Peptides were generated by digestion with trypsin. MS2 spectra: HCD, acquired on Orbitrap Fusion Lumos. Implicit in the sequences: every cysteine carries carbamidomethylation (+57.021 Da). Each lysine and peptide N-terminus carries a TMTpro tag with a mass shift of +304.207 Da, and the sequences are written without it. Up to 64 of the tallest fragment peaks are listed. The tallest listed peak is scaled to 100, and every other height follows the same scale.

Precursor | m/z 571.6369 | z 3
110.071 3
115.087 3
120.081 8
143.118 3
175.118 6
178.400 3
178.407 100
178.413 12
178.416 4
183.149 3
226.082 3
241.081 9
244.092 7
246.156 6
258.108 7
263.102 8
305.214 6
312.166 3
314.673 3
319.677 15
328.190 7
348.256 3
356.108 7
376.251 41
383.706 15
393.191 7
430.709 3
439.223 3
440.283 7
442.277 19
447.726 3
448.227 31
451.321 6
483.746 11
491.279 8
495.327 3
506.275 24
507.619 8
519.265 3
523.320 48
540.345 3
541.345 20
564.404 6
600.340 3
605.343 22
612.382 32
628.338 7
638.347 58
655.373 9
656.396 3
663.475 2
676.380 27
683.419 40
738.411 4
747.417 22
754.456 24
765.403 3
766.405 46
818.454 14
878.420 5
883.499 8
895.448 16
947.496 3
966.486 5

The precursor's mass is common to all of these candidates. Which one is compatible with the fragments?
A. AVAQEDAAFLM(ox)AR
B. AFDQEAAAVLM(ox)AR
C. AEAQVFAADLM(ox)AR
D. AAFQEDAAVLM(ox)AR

Answer: B

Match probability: 0.99
What each peak is: 120.08 -> F immonium; 175.12 -> y1; 244.09 -> DQ internal; 246.16 -> y2; 258.11 -> QE internal; 263.10 -> FD internal; 305.21 -> tag ion; 348.26 -> a1; 376.25 -> b1; 393.19 -> y3; 442.28 -> y4-CH4SO; 495.33 -> a2; 506.28 -> y4; 523.32 -> b2; 541.35 -> y5-CH4SO; 605.34 -> y5; 612.38 -> y6-CH4SO; 638.35 -> b3; 676.38 -> y6; 683.42 -> y7-CH4SO; 738.41 -> a4; 747.42 -> y7; 754.46 -> y8-CH4SO; 766.41 -> b4; 818.45 -> y8; 878.42 -> b5-NH3; 883.50 -> y9-CH4SO; 895.45 -> b5; 947.50 -> y9; 966.49 -> b6